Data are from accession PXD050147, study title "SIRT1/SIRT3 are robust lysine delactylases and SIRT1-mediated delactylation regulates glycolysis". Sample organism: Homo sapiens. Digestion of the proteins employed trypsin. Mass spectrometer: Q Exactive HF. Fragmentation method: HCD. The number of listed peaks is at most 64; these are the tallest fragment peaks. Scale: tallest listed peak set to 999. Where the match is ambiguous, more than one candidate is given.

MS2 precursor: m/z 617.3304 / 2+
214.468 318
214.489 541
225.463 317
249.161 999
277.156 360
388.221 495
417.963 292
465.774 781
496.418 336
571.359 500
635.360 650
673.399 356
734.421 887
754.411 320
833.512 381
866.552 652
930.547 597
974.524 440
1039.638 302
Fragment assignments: y7^2 at 465.774; y4-CH4SO at 571.359; y4 at 635.360; y5 at 734.421; y7 at 930.547
Candidates, best first:
  SSEPVVIM[+15.9949]K[+72.0211]R, 0.40
Neutral mass: 1232.646 Da